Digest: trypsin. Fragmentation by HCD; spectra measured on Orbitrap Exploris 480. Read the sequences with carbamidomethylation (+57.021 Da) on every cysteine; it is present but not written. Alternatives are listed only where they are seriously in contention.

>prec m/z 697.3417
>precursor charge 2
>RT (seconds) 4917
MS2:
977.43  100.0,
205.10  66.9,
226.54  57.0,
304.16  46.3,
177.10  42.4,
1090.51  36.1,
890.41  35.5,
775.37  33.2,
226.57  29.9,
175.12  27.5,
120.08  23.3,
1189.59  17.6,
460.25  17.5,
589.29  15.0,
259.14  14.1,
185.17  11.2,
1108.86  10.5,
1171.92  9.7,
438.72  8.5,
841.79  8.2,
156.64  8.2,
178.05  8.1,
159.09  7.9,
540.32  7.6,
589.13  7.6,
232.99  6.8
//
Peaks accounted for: 175.12 -> y1 +R, 460.25 -> y4 +GLD, 589.29 -> y5 +E, 775.37 -> y6 +W, 890.41 -> y7 +D, 977.43 -> y8 +S, 1090.51 -> y9 +L, 1189.59 -> y10 +V, 205.10 -> b2 +GF, 304.16 -> b3 +V, 177.10 -> a2, 120.08 -> immonium F, 159.09 -> immonium W
Putative peptide: GFVLSDWEGLDR
ID confidence: 55%
Could also be: GFLVSDWEGLDR - 20%
Measured neutral mass: 1392.669 Da